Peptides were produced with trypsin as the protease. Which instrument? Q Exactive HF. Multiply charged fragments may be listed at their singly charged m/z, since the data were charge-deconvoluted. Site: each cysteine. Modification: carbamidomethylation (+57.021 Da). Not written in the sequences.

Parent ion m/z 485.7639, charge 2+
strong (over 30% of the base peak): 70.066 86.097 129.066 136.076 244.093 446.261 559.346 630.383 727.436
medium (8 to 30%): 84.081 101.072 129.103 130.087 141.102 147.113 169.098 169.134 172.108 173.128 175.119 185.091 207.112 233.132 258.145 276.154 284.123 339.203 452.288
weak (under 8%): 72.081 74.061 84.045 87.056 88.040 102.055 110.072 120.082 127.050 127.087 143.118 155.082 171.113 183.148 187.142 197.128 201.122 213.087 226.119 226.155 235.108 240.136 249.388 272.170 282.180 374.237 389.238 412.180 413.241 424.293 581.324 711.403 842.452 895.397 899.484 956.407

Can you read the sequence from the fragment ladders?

Precursor: m/z 485.7639; charge: 2+; neutral mass: 969.513 Da.

y ladder (C-terminus first), start = water + proton (19.018):
y1 147.113: +128.095 = K
y2 276.154: +129.041 = E
y3 389.238: +113.084 = L/I
y4 446.261: +57.023 = G
y5 559.346: +113.085 = L/I
y6 630.383: +71.037 = A
y7 727.436: +97.053 = P
y9 899.484: +172.048 = possibly D + G
The whole peptide (MH+) lies 71.04 above the last y ion, matching A

b ladder from the N-terminus, baseline proton = 1.007:
b ion 129.066: +128.059 = possibly Q, or A + G
b ion 244.093: +115.027 = D
b ion 412.180: +168.087 = possibly A + P

b 129.066 plus y 899.484 differs from the neutral mass plus two protons by 57.02 = G

The spectrum is assigned to AGDPALGLEK, calculated mass 969.513 Da. These steps cannot tell L from I.

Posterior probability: 99%
Peak labels:
m/z 727.436: y7
m/z 129.066: b2
m/z 70.066: imm P
m/z 559.346: y5
m/z 86.097: imm L/I
m/z 446.261: y4
m/z 244.093: b3
m/z 630.383: y6
m/z 129.103: y1-H2O
m/z 147.113: y1
m/z 169.098: internal PA
m/z 84.081: imm K-NH3
m/z 130.087: y1-NH3
m/z 101.072: a2
m/z 141.102: internal PA-CO
m/z 339.203: internal PALG
m/z 284.123: internal DPA
m/z 452.288: internal PALGL
m/z 258.145: y2-H2O
m/z 185.091: internal DP-CO
m/z 276.154: y2
m/z 84.045: imm E-H2O
m/z 143.118: internal LG-CO
m/z 88.040: imm D
m/z 282.180: internal PAL
m/z 102.055: imm E
m/z 213.087: internal DP
m/z 171.113: internal LG
m/z 899.484: y9
m/z 389.238: y3
m/z 412.180: b5
m/z 413.241: internal LGLE